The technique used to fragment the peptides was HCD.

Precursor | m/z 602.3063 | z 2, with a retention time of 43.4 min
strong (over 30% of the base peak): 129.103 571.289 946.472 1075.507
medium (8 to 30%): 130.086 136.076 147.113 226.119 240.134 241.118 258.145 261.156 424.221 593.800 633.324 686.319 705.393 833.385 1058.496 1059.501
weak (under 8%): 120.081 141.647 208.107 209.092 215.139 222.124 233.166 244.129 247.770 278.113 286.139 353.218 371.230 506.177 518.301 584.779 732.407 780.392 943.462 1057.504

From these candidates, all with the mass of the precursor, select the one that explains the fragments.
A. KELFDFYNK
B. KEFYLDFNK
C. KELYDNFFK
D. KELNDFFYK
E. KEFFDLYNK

Answer: A

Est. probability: 0.99
Explained peaks:
- 120.081: F immonium
- 129.103: y1-H2O
- 130.086: y1-NH3
- 136.076: Y immonium
- 147.113: y1
- 240.134: b2-H2O
- 241.118: b2-NH3
- 244.129: y2-NH3
- 258.145: b2
- 261.156: y2
- 278.113: int. YN
- 353.218: b3-H2O
- 371.230: b3
- 424.221: y3
- 518.301: b4
- 571.289: y4
- 593.800: precursor-NH3++
- 633.324: b5
- 686.319: y5
- 780.392: b6
- 833.385: y6
- 943.462: b7
- 946.472: y7
- 1057.504: b8
- 1058.496: y8-NH3
- 1059.501: y8-NH3 isotope
- 1075.507: y8